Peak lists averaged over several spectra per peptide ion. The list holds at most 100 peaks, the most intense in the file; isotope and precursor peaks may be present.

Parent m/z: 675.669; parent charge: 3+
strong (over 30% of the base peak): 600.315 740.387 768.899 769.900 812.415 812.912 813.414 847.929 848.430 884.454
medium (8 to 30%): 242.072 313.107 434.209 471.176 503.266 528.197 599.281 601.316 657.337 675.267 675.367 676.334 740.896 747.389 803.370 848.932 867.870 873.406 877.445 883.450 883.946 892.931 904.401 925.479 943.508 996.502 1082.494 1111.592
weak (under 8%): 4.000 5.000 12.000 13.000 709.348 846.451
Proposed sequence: DGSAASGPDRPAPVFPAWAR, 0.99
Modifications: none
Formula: C90H133N27O27
Stretches of unproven order: D1-S3, P8-R10, P11-A12, A17-R20
Fragment assignments:
  242.072 b3-H2O
  313.107 b4-H2O
  471.176 b6-H2O
  503.266 y4
  528.197 b7-H2O
  600.315 y5
  601.316 y5 iso1
  740.387 y13++
  740.896 y13++ iso1
  747.389 y6
  768.899 y14++
  812.415 y15++
  812.912 y15++ iso1
  813.414 y15++ iso2
  846.451 y7
  847.929 y16++
  848.430 y16++ iso1
  848.932 y16++ iso2
  883.450 y17++
  883.946 y17++ iso1
  884.454 y17++ iso2
  943.508 y8
  1111.592 y10

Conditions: The sample was prepared from Zea mays. Fragmentation used: CID.